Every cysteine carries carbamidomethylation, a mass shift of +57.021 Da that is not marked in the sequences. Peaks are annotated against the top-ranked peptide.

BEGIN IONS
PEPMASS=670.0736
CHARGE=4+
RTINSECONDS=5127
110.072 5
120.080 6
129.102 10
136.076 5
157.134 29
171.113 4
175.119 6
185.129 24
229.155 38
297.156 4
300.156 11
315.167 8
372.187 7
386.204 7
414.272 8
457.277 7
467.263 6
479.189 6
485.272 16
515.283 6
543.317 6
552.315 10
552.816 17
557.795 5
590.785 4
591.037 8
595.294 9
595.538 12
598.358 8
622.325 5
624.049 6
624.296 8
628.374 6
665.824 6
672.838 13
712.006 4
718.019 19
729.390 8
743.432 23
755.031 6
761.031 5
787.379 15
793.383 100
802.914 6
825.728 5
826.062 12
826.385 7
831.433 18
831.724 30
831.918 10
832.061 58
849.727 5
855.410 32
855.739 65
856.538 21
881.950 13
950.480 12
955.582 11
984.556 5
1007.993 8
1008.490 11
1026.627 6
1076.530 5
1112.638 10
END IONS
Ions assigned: y1 +R = 175.119, y8 2+ = 557.795, y10 2+ +TE = 672.838, y12 2+ +FL = 802.914, y13 2+ +G = 831.433, y14 2+ +T = 881.950, y15 2+ +H = 950.480, y16 2+ +D = 1007.993, y17 2+ +H = 1076.530, y17 3+ = 718.019, y18 3+ +E = 761.031, y19 3+ +P = 793.383, y20 3+ +D = 831.724, y20 4+ = 624.049, y21 3+ +A = 855.410, b2 +IA = 185.129, b3 +D = 300.156, a2 = 157.134, prec-NH3 4+ = 665.824, internal-VA = 171.113, internal-DPEH = 479.189, immonium H = 110.072, immonium F = 120.080, immonium Y = 136.076, y20 4+ 13C = 624.296, y20 3+ 13C = 832.061, y21 3+ 13C = 855.739, y16 2+ 13C = 1008.490
Candidates:
* IADPEHDHTGFLTEYVATRWYR: very high
Formula: C122H173N33O36
Precursor mass error: -2.5 ppm
Share of listed intensity explained: 60%
Bond coverage: 13 of 21
Source protein: Mitogen-activated protein kinase 3 (MAPK3, P27361)
Species: Homo sapiens
Neutral mass: 2676.265 Da

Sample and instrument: The sample was obtained from Homo sapiens. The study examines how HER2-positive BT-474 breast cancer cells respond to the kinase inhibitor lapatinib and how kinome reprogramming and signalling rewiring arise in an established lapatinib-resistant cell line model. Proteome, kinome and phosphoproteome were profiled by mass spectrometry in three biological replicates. Conditions of this sample: material: cultured breast cancer cells. The peptides result from digestion with trypsin. These are HCD spectra.